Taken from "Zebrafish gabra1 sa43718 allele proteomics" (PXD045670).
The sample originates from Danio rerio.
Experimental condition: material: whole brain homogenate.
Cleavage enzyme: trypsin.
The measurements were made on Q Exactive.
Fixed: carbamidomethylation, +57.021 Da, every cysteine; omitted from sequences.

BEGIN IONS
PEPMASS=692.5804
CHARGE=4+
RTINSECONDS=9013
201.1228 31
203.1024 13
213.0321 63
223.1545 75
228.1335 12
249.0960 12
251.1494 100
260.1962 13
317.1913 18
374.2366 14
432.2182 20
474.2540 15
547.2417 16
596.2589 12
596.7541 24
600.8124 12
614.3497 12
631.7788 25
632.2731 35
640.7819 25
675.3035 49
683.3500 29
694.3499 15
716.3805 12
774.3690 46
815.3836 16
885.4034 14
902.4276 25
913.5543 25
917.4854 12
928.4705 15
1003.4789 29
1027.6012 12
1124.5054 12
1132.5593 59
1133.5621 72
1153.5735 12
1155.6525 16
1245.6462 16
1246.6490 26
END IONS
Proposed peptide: QHTAYEHDVQALSGQVTQVQDDAAR (confidence 90%)
Formula: C115H179N37O43
Calculated monoisotopic mass: 2766.2957 Da
Precursor mass error: -1.2 ppm
Explained intensity: 33%
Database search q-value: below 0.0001
Protein: Spectrin beta chain (sptbn2, A0AB32TRJ9)
Protein positions: 1853-1877
Protein's organism: Danio rerio
Measured neutral mass: 2766.292 Da
Peak labels: 249.0960 b2-NH3, 317.1913 y3, 432.2182 y4, 547.2417 y5, 596.2589 b10-H2O^2+, 596.7541 b10-NH3^2+, 631.7788 b11-H2O^2+, 632.2731 b11-NH3^2+, 640.7819 b11^2+, 675.3035 y6, 774.3690 y7, 885.4034 y8-NH3, 902.4276 y8, 1003.4789 y9
Another precursor seems to contribute: HLTDLNWENLK [z=2] - 251.1494 b2, 260.1962 y2, 374.2366 y3, 694.3499 b6, 1132.5593 y9, 1245.6462 y10